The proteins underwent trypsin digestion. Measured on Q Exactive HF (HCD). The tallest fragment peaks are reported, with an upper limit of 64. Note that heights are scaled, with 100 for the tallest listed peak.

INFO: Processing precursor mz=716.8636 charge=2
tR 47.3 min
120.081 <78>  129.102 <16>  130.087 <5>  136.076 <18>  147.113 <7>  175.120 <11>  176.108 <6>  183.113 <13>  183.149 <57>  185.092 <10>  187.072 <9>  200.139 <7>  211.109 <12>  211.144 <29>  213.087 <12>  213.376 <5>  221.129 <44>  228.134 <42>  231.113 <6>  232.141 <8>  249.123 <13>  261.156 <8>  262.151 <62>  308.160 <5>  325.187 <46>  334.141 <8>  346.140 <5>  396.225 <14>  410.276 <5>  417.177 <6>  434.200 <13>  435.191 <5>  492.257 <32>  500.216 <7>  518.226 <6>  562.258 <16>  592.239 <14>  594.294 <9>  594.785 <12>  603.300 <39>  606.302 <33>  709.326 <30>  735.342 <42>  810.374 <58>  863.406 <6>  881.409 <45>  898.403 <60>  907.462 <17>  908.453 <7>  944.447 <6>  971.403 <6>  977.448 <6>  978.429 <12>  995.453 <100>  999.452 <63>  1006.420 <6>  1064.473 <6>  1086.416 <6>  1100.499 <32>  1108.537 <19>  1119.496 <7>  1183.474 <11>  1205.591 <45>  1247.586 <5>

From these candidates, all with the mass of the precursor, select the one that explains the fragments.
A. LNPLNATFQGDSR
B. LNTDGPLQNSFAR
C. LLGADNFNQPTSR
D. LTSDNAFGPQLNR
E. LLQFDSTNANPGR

A, sequence LNPLNATFQGDSR.

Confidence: very high, 99%
Peaks accounted for:
175.120	y1+
262.151	y2+
434.200	y4+
562.258	y5+
709.326	y6+
810.374	y7+
881.409	y8+
995.453	y9+
1108.537	y10+
1205.591	y11+
603.300	y11++
228.134	b2+
325.187	b3+
417.177	y4-NH3+
863.406	y8-H2O+
977.448	y9-H2O+
978.429	y9-NH3+
594.294	y11-H2O++
594.785	y11-NH3++
211.109	b2-NH3+
308.160	b3-NH3+
200.139	a2+
183.149	PL-CO internal
211.144	PL internal
221.129	TF-CO internal
231.113	TF-H2O internal
249.123	TF internal
396.225	PLNA internal
120.081	F immonium
Likely co-fragmented peptide: ADFTTYENPYGR (2+, m/z 717.32): b2+ 187.072, y2+ 232.141, b3+ 334.141, y4+ 492.257, y5+ 606.302, y6+ 735.342, y7+ 898.403, y8+ 999.452, y9+ 1100.499